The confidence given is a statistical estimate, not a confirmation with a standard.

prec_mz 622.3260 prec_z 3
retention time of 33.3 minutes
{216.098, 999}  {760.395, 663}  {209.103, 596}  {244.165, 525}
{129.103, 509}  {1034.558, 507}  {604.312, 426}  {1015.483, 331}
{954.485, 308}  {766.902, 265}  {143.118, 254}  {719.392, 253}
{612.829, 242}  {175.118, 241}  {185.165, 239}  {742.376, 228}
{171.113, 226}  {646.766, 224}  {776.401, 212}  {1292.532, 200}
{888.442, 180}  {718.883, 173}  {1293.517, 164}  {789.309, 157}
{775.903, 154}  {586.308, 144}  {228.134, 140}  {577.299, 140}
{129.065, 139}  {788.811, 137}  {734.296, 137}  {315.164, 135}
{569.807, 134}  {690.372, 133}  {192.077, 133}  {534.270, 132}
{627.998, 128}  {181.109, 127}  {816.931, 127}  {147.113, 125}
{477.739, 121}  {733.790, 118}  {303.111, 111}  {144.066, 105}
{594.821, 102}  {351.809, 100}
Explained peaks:
y1 175.118
y6 534.270
y8 760.395
y10 954.485
y10 2+ 477.739
y12 2+ 569.807
y15 2+ 690.372
y16 2+ 718.883
y17 2+ 775.903
b2 216.098
b3 315.164
y8-H2O 742.376
y17-H2O 2+ 766.902
y18-NH3 2+ 816.931
y17 2+ 13C 776.401
Ranking:
1. TNVNGGAIALGHP(ox)LAGSGSR (confidence 40%)

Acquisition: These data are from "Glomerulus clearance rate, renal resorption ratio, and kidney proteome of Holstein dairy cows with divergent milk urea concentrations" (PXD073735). The sample was sourced from Bos taurus. The sample: strain: German Holstein; material: kidney cortex and medulla; medium: total mixed ration, 15% crude protein. The digesting enzyme was trypsin. The instrument used was Q Exactive HF.